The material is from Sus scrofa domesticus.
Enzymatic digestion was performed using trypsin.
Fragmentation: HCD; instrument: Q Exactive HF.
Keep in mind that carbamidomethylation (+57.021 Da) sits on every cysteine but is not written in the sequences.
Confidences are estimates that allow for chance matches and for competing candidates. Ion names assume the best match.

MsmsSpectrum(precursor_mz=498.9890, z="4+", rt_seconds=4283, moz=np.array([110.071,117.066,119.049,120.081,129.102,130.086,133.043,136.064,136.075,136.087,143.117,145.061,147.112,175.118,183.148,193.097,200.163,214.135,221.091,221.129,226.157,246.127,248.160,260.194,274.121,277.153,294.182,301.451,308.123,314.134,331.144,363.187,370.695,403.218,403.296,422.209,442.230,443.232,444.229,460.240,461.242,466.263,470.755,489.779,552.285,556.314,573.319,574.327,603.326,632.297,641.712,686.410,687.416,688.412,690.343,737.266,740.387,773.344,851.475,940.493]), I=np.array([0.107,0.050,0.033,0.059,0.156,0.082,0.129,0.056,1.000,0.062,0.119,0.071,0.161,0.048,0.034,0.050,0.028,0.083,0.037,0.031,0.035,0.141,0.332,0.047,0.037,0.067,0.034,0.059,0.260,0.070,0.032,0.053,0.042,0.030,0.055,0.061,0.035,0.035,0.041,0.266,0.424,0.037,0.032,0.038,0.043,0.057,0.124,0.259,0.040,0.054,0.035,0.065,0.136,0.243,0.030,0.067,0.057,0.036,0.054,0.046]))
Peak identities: immonium Y at 136.075, y1 at 147.112, y1-H2O at 129.102, immonium C(cam) at 133.043, a2 at 143.117, immonium H at 110.071, y1-NH3 at 130.086, y2-NH3 at 277.153, immonium F at 120.081, y6 at 740.387, y10++ at 632.297, y8 at 940.493, y9++ at 552.285, y6++ at 370.695, b4 at 444.229, y5 at 603.326, y4 at 466.263, y2 at 294.182, b3 at 331.144, y8++ at 470.755
Rank 1: AVCLASGACYSLHHATFK [secure, 99%]
Mass error: -3.9 ppm | Intensity explained: 39% | Cleavages seen: 10 of 17 | Precursor neutral mass: 1991.927 Da